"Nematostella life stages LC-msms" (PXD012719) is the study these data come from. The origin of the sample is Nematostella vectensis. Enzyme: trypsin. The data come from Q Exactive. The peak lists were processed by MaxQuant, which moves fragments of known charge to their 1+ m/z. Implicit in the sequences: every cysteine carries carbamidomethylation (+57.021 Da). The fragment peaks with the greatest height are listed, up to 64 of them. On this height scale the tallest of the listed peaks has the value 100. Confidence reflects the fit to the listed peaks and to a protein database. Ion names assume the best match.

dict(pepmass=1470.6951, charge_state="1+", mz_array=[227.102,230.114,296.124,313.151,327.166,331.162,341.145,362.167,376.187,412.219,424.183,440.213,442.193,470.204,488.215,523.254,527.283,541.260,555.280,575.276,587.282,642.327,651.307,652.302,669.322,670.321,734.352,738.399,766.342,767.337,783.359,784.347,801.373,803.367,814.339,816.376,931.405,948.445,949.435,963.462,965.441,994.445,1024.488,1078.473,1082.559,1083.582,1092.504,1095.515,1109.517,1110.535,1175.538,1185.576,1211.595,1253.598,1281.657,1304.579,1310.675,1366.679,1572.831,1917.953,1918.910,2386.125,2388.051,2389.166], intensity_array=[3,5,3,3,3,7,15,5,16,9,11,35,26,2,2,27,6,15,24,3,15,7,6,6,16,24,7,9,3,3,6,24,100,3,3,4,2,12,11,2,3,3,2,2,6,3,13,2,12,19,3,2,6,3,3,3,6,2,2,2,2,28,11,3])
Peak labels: {"362.167": "y(3) +TQN", "575.276": "y(5) +NV", "801.373": "y(7) +PE", "948.445": "y(8) +F", "1095.515": "y(9) +F", "376.187": "b(3) +DLF", "523.254": "b(4) +F", "670.321": "b(5) +F", "1109.517": "b(9)", "783.359": "y(7)-H2O", "784.347": "y(7)-NH3", "931.405": "y(8)-NH3", "1078.473": "y(9)-NH3", "1092.504": "b(9)-NH3", "642.327": "a(5)", "227.102": "PE internal", "230.114": "TQ internal", "341.145": "PEN internal", "440.213": "PENV internal", "488.215": "FPEN internal", "541.260": "PENVT internal", "669.322": "PENVTQ internal"}
First choice: DLFFFPENVTQN
Certainty: 90%
Modifications: none; Error: +3.5 ppm; Matched intensity: 56%; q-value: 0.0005; Species: Nematostella vectensis; Observed mass: 1469.688 Da